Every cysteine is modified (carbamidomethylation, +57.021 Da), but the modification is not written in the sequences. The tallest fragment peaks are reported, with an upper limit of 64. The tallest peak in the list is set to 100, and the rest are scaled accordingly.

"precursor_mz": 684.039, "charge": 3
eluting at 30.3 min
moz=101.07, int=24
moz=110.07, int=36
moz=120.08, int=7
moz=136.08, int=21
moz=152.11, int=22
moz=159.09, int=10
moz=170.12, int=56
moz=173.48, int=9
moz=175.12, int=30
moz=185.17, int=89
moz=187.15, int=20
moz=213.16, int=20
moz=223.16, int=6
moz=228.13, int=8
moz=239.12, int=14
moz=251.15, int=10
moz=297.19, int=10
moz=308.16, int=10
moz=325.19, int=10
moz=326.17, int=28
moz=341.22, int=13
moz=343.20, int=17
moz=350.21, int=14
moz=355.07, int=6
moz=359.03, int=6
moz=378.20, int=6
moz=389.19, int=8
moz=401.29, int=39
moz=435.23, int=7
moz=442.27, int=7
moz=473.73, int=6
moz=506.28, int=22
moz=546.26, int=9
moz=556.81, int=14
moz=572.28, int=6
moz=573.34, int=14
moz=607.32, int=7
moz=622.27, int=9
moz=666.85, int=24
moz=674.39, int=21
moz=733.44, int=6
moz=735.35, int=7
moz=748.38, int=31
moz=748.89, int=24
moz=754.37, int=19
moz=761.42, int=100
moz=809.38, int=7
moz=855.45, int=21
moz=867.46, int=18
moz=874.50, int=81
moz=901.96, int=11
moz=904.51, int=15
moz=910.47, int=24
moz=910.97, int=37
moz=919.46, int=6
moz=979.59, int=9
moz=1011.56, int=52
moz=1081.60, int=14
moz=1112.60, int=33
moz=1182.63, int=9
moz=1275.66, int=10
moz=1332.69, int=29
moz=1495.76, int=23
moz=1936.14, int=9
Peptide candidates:
  IVQK[+86.0368]YGYTHLSTGDLLR 0.90
Molecular formula: C93H148N24O28; Theoretical neutral mass: 2049.0895 Da; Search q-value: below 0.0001; Taxon: Mus musculus
Matched peaks: {"175.12": "y1 +R", "401.29": "y3 +LL", "573.34": "y5 +GD", "674.39": "y6 +T", "761.42": "y7 +S", "874.50": "y8 +L", "1011.56": "y9 +H", "506.28": "y9²⁺", "1112.60": "y10 +T", "556.81": "y10²⁺", "1275.66": "y11 +Y", "1332.69": "y12 +G", "666.85": "y12²⁺", "1495.76": "y13 +Y", "748.38": "y13²⁺", "855.45": "y14²⁺ +K[+86.0368]", "213.16": "b2 +IV", "341.22": "b3 +Q", "910.47": "y15-H2O²⁺", "910.97": "y15-NH3²⁺", "185.17": "a2", "223.16": "int(HL-CO)", "228.13": "int(VQ)", "239.12": "int(TH)", "251.15": "int(HL)", "343.20": "int(QK[+86.0368])", "350.21": "int(K[+86.0368]Y-CO)", "378.20": "int(K[+86.0368]Y)", "435.23": "int(K[+86.0368]YG)", "442.27": "int(VQK[+86.0368])", "101.07": "Imm-Q", "110.07": "Imm-H", "136.08": "Imm-Y"}

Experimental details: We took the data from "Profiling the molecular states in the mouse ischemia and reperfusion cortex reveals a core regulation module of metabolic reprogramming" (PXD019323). Taxonomy: Mus musculus. Digestion of the proteins employed trypsin. Measured on Q Exactive Plus (HCD).